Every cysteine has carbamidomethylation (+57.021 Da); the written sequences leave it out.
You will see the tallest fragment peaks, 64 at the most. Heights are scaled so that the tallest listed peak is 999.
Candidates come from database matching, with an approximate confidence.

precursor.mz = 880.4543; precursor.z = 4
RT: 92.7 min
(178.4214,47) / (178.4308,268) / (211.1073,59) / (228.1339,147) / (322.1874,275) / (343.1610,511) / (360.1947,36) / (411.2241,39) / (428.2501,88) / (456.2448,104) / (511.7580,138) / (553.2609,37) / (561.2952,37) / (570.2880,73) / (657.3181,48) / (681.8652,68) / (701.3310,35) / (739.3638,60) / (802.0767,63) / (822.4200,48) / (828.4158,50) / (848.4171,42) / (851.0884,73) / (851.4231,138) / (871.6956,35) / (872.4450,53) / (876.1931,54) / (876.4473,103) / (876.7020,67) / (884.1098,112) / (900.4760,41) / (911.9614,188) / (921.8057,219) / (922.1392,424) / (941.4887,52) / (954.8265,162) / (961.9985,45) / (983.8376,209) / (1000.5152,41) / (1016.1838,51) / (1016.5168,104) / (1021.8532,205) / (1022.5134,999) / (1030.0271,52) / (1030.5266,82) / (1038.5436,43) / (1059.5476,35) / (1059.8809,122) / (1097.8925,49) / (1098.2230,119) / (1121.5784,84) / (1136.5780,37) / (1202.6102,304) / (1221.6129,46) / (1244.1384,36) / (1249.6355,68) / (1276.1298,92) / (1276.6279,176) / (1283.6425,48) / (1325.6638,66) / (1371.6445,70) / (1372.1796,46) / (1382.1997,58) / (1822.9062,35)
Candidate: LNDLNSVLVM(ox)PTFHVPFTDLQVPSCKLDFR
Probability correct: 0.99
Formula: C159H248N40O46S2
Bonds covered: 16 of 29
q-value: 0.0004
Protein match: Apolipoprotein B-100 (APOB, P04114)
Annotated peaks:
211.11 b2-17
228.13 b2
322.19 y2
343.16 b3
360.19 internal LVM(ox)
428.25 a4
456.24 b4
511.76 y8^2
553.26 b5-17
561.30 y9^2
570.29 b5
657.32 b6
681.87 y11^2
701.33 internal PSCKLD
802.08 y20^3
851.09 y21^3
851.42 y21^3 isotope
876.19 precursor-17^4
876.45 precursor-17^4 isotope
876.70 precursor-17^4 2nd isotope
884.11 y22^3
911.96 y15^2
921.81 y23^3
922.14 y23^3 isotope
954.83 y24^3
962.00 b17-18^2
983.84 y25^3
1021.85 y26^3
1022.51 y8
1030.03 y17^2
1030.53 y17^2 isotope
1059.55 y27^3
1059.88 y27^3 isotope
1097.89 y28^3
1098.22 y28^3 isotope
1121.58 y9
1202.61 y20^2
1249.64 y10
1276.13 y21^2
1276.63 y21^2 isotope
1325.66 y22^2
1382.20 y23^2
1822.91 y15

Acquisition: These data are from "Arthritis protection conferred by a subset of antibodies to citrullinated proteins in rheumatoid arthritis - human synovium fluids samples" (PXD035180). The material is from Homo sapiens. Sample details: material: synovial fluid, immunoprecipitated; clinical group: rheumatoid arthritis. Proteolysis: trypsin. The fragmentation method was HCD, and the measurements were made on Orbitrap Fusion Lumos.